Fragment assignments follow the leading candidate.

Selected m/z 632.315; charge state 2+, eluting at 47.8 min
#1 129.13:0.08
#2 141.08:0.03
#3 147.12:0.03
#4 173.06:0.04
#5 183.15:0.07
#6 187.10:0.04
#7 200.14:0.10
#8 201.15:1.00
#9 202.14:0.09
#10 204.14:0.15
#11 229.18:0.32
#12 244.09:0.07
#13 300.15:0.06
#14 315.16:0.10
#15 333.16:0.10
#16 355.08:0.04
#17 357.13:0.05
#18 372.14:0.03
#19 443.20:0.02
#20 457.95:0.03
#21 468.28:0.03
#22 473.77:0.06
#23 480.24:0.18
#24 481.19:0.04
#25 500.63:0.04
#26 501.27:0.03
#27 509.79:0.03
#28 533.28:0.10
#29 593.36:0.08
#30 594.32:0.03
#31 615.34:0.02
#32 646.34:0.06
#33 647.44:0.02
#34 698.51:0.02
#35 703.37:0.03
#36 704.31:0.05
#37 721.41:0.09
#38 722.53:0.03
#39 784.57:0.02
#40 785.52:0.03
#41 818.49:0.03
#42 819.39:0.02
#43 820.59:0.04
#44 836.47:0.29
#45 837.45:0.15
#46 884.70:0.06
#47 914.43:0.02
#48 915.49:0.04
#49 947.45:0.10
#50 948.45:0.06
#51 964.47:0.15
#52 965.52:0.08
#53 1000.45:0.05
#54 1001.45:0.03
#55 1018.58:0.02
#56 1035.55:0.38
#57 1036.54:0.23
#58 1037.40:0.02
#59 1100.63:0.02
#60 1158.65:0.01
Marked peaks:
| m/z | ion |
|---|---|
| 147.12 | y(1) +K |
| 204.14 | y(2) +G |
| 333.16 | y(3) +E |
| 480.24 | y(4) +F |
| 593.36 | y(5) +L |
| 721.41 | y(6) +Q |
| 836.47 | y(7) +D |
| 964.47 | y(8) +Q |
| 1035.55 | y(9) +A |
| 229.18 | b(2) +DI |
| 300.15 | b(3) +A |
| 129.13 | y(1)-H2O |
| 187.10 | y(2)-NH3 |
| 315.16 | y(3)-H2O |
| 703.37 | y(6)-H2O |
| 704.31 | y(6)-NH3 |
| 818.49 | y(7)-H2O |
| 947.45 | y(8)-NH3 |
| 1018.58 | y(9)-NH3 |
| 914.43 | b(8)-NH3 |
| 1100.63 | b(10)-NH3 |
| 201.15 | a(2) |
| 481.19 | y(4) isotope |
| 594.32 | y(5) isotope |
| 722.53 | y(6) isotope |
| 837.45 | y(7) isotope |
| 948.45 | y(8)-NH3 isotope |
| 965.52 | y(8) isotope |
| 1036.54 | y(9) isotope |
Proposed sequence: DIAQDQLFEGK (confidence 99%)
Modifications: none; Formula: C55H86N14O20; Matched intensity: 75%; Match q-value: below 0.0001; Source protein: Ubiquitin carboxyl-terminal hydrolase 54 (Usp54, Q8BL06)

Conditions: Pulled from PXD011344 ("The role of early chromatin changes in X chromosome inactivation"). The sample comes from Mus musculus. Conditions of this sample: strain: TX1072 female embryonic stem cell line or derived clone; material: embryonic stem cell nuclear extract; extract: anti-FLAG immunoprecipitation, on-bead digest. The proteins were cleaved with trypsin. Precursors were fragmented using HCD; instrument: Orbitrap Fusion. Fragment masses are of low resolution, good to about 0.5 m/z.